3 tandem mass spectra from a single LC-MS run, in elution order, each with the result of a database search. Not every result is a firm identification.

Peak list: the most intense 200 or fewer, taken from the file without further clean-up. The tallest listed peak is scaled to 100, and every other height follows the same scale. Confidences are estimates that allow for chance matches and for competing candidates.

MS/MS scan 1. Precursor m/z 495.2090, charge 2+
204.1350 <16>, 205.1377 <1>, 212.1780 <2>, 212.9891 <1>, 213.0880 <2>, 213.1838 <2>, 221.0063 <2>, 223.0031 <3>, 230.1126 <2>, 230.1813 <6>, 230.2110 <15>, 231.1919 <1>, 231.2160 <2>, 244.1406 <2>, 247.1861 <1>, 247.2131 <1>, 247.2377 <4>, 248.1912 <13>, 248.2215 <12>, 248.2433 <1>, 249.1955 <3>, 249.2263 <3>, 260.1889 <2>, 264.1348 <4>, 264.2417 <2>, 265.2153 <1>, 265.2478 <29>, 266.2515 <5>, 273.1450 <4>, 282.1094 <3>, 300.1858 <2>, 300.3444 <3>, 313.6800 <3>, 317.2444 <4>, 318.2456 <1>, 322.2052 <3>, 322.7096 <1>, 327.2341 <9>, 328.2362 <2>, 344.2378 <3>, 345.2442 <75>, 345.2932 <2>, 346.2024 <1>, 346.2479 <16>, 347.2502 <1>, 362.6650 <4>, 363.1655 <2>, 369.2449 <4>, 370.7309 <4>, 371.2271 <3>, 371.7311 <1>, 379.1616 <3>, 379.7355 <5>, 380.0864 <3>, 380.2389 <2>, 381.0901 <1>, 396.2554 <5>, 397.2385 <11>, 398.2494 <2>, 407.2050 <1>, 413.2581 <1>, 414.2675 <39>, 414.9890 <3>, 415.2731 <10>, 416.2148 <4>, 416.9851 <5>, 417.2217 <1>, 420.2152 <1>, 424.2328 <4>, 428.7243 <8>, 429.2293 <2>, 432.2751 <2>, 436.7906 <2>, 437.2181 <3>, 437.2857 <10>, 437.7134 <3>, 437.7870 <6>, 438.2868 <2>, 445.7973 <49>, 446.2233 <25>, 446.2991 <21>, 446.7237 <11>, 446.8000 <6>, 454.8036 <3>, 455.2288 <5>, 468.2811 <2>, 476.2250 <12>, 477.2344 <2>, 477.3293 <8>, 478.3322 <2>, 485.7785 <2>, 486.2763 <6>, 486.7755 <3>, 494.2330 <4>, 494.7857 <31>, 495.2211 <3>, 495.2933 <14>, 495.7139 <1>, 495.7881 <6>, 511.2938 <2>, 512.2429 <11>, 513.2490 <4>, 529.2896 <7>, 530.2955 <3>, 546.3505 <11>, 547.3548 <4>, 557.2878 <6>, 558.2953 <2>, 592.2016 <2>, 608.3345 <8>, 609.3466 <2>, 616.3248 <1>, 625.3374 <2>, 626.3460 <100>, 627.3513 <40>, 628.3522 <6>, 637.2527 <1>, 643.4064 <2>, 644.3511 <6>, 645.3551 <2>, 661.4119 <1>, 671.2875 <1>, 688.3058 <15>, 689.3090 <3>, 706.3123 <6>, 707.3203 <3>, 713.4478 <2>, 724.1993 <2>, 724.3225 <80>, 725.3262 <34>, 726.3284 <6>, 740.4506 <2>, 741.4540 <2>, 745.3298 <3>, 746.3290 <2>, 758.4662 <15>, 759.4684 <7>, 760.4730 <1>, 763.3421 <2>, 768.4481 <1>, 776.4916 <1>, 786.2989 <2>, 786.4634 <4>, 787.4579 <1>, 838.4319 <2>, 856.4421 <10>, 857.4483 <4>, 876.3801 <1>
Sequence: unknown
Observed mass: 988.403 Da

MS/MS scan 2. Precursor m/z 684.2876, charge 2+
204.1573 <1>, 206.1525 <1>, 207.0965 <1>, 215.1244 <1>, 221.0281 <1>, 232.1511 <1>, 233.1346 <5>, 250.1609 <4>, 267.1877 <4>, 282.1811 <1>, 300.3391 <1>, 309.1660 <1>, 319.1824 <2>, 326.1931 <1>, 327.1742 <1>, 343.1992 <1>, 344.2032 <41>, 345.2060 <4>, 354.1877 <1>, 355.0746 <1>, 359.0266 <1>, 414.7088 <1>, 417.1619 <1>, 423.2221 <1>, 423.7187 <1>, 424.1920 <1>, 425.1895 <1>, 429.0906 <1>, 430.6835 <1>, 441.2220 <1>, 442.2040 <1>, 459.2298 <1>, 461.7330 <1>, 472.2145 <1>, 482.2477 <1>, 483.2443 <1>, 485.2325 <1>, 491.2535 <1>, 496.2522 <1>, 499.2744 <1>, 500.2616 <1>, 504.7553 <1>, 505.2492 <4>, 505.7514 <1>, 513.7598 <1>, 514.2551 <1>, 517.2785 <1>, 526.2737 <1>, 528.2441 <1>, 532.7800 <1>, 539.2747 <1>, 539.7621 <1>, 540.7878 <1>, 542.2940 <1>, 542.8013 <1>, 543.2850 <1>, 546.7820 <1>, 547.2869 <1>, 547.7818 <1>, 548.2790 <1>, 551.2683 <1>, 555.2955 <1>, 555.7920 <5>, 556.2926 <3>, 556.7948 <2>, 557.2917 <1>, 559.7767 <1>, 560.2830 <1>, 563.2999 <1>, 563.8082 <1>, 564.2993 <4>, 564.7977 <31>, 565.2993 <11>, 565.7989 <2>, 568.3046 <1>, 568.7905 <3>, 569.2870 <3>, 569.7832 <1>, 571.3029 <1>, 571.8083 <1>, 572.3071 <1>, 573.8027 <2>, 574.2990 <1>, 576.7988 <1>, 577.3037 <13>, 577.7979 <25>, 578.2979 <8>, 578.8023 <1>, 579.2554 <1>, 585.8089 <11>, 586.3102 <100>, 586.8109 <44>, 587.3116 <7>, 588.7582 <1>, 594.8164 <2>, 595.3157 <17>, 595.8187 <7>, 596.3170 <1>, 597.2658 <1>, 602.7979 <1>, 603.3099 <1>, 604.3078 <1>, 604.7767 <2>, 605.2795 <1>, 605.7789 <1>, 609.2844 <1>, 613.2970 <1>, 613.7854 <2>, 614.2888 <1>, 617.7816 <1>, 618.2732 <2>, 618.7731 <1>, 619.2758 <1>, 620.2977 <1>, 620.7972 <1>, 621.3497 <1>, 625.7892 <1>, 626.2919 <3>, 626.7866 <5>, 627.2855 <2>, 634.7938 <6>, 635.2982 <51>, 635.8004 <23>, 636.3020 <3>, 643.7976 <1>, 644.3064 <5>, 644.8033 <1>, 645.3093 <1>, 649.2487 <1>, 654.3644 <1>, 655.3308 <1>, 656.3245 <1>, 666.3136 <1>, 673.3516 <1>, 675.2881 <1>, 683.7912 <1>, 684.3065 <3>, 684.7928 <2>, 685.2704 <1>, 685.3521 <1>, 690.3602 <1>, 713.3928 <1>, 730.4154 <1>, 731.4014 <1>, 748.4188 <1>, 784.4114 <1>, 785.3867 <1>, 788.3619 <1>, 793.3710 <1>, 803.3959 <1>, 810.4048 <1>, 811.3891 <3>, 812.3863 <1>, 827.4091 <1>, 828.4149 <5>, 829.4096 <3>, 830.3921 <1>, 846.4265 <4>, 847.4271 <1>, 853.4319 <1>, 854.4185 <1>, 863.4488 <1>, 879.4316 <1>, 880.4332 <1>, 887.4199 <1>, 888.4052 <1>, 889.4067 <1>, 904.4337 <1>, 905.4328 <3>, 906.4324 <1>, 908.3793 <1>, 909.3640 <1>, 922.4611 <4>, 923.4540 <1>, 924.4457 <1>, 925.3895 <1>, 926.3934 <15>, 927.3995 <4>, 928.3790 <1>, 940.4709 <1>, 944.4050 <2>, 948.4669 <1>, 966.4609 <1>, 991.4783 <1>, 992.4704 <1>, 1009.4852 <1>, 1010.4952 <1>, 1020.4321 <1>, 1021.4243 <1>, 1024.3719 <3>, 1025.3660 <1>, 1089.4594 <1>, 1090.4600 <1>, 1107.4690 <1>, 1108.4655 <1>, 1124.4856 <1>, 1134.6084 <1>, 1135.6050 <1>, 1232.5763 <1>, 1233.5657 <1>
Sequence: SR[Label:13C(6)]S[Phospho]YS[Phospho]R[Label:13C(6)]DYR[Label:13C(6)]
Certainty: very strong, 98%
Alternatives: none
Precursor error: +2.9 ppm; Intensity explained: 27%; Backbone bonds with an ion: 6 of 8; Taxon: Homo sapiens; Observed mass: 1366.561 Da
Peak assignments:
* 635.30 = parent-H3PO4 2+
* 344.20 = y2
* 635.80 = parent-H3PO4 2+ 13C
* 926.39 = b7-H3PO4
* 233.13 = b2-NH3
* 927.40 = b7-H3PO4 13C
* 345.21 = y2 13C
* 250.16 = b2
* 1024.37 = b7
* 636.30 = parent-H3PO4 2+ 13C2
* 319.18 = b3-H3PO4
* 326.19 = y2-H2O
* 459.23 = y3
* 327.17 = y2-NH3
* 1020.43 = y7-H3PO4
* 482.25 = b4-H3PO4
* 853.43 = y6-H3PO4
* 1089.46 = b8-H3PO4
* 649.25 = b5-H3PO4
* 690.36 = y5-H3PO4
* 442.20 = y3-NH3
* 675.29 = parent-H2O 2+
* 621.35 = y4
* 232.15 = b2-H2O
* 441.22 = y3-H2O
* 788.36 = y5
* 1090.46 = b8-H3PO4 13C
* 417.16 = b3

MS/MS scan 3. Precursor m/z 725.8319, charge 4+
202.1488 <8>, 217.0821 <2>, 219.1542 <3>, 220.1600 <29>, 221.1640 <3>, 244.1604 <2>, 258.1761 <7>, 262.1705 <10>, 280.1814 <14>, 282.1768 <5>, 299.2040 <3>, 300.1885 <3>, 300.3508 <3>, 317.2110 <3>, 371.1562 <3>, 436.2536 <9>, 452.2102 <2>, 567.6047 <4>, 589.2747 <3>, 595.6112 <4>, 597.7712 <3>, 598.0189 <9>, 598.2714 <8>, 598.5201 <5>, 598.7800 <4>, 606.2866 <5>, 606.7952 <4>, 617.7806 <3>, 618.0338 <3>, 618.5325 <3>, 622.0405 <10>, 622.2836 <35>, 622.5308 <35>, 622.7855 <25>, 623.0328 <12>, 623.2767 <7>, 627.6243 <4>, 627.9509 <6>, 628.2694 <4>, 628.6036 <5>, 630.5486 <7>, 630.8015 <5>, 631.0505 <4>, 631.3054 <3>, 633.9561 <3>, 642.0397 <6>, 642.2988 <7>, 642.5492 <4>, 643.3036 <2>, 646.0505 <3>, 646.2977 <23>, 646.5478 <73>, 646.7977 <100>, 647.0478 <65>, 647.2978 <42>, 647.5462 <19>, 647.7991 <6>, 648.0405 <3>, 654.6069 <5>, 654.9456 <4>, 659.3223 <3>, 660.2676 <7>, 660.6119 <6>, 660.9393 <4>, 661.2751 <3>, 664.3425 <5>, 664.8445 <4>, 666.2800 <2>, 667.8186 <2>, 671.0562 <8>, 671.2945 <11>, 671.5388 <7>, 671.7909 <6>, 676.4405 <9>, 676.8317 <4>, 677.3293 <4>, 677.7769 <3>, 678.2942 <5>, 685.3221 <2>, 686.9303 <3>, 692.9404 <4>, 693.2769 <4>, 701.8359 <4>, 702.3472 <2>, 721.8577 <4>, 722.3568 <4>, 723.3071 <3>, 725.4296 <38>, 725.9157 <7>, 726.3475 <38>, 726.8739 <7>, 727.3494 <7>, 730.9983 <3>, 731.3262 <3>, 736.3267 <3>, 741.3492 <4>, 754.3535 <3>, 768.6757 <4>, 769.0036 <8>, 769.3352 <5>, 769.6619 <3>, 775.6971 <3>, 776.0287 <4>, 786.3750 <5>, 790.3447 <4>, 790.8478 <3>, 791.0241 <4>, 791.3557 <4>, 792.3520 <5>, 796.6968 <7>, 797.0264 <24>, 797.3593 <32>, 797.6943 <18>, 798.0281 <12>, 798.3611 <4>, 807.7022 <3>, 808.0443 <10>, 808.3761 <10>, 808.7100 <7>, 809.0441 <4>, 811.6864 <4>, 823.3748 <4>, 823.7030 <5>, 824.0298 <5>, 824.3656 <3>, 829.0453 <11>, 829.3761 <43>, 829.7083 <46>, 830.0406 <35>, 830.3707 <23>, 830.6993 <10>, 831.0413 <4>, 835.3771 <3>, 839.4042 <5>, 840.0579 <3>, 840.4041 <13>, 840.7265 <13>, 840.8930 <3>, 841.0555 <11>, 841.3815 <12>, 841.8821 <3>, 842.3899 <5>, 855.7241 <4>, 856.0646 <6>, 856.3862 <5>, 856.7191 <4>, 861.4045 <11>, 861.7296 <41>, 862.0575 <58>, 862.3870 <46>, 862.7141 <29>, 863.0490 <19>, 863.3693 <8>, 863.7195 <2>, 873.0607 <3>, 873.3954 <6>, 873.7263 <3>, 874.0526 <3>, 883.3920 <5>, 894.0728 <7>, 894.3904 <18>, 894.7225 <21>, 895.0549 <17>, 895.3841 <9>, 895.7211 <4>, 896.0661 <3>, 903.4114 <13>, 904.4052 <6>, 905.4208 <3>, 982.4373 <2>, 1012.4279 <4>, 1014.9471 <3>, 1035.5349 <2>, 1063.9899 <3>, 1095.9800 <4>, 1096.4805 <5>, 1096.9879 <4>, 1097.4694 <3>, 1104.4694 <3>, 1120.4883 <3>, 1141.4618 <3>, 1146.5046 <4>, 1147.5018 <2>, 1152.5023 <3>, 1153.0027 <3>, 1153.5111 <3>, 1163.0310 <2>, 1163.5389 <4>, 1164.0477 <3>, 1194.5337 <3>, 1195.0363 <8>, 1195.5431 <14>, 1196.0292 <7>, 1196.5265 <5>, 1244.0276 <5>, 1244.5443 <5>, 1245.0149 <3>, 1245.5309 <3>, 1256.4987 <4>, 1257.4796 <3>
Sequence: SK[Label:2H(4)]PPPTYES[Phospho]EEEDK[Label:2H(4)]C[Carbamidomethyl]K[Label:2H(4)]PM[Oxidation]SYEEK[Label:2H(4)]
Certainty: weak, 60%
Alternatives: SK[Label:2H(4)]PPPTY[Phospho]ESEEEDK[Label:2H(4)]C[Carbamidomethyl]K[Label:2H(4)]PM[Oxidation]SYEEK[Label:2H(4)], very weak, 25%; SK[Label:2H(4)]PPPT[Phospho]YESEEEDK[Label:2H(4)]C[Carbamidomethyl]K[Label:2H(4)]PM[Oxidation]SYEEK[Label:2H(4)], very weak, 15%
The doubt is over which residue is modified.
Taxon: Homo sapiens; Observed mass: 2899.298 Da
Peak assignments (best match):
* 220.16 = b2
* 894.72 = y21 3+ 13C
* 894.39 = y21 3+
* 895.05 = y21 3+ 13C2
* 280.18 = y2
* 1195.54 = y9
* 903.41 = y7
* 262.17 = y2-H2O
* 895.38 = y21 3+ 13C3
* 202.15 = b2-H2O
* 1195.04 = y19-H3PO4 2+
* 642.30 = y5-NH3
* 1244.03 = y19 2+
* 786.38 = y12 2+
* 664.34 = y10 2+
* 1096.48 = y17-H3PO4 2+ 13C
* 664.84 = y10 2+ 13C
* 1096.99 = y17-H3PO4 2+ 13C2
* 1095.98 = y17-H3PO4 2+
* 721.86 = y11 2+
* 567.60 = y13 3+
* 1146.50 = y18-H3PO4 2+
* 722.36 = y11 2+ 13C
* 317.21 = b3
* 659.32 = y5
* 221.16 = b2 13C
* 300.19 = b3-NH3
* 299.20 = b3-H2O
* 589.27 = y9-H2O 2+
* 452.21 = y7 2+
* 643.30 = y5-NH3 13C
* 666.28 = y15 3+
* 1035.53 = y8

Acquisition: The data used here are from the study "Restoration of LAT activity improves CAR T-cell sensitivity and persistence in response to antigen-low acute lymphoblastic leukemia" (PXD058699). This one is from Homo sapiens. The enzyme used for digestion was trypsin. Spectra were acquired by HCD fragmentation; the instrument was Q Exactive HF-X.